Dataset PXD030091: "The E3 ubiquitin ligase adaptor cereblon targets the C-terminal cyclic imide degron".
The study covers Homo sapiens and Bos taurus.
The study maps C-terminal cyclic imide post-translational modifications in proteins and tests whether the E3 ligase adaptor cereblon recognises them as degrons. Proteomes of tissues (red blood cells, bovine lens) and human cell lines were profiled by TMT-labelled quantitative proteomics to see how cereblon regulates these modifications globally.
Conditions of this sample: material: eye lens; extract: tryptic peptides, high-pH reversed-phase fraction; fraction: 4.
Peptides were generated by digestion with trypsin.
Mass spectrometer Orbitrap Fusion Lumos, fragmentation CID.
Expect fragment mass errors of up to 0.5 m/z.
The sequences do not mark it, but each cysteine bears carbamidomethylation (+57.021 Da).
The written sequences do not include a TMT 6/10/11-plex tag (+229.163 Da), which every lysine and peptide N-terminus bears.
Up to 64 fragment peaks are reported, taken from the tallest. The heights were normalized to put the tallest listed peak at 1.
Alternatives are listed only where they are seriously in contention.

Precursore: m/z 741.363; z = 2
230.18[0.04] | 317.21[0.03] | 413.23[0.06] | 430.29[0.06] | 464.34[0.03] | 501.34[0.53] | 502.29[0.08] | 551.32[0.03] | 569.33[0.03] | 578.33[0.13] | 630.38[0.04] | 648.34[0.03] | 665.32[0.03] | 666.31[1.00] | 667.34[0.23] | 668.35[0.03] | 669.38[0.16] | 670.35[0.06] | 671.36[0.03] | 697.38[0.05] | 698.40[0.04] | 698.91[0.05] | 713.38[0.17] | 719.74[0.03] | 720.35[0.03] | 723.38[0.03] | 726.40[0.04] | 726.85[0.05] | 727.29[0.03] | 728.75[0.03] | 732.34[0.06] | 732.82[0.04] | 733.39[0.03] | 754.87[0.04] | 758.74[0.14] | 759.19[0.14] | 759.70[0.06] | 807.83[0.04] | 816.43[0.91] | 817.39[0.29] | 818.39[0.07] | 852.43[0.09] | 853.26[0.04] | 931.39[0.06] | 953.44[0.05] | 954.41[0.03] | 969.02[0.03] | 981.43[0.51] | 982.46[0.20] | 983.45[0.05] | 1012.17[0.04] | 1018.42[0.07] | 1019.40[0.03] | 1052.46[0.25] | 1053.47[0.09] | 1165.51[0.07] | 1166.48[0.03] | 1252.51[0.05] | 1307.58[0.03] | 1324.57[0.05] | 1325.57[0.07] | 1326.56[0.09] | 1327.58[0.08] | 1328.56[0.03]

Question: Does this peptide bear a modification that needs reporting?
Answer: No, none to report.

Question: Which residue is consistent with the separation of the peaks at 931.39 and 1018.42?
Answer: The gap equals 87.03 and corresponds to serine (S), which has a residue mass of 87.03.

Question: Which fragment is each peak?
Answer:
y4: 430.29
y5: 501.34
y6: 630.38
y7: 816.43
y8: 931.39
y9: 1018.42
y10: 1165.51
b1: 317.21
b2: 464.34
b3: 551.32
b4: 666.31
b5: 852.43
b6: 981.43
b7: 1052.46
b10: 1307.58
y4-NH3: 413.23
b4-H2O: 648.34
a6: 953.44
precursor-H2O²⁺: 732.34
y5 isotope: 502.29
b4 isotope: 667.34
y7 isotope: 817.39
b5 isotope: 853.26
b6 isotope: 982.46
y9 isotope: 1019.40
b7 isotope: 1053.47
y10 isotope: 1166.48

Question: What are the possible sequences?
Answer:
  SFSDWEAPSAR | 0.99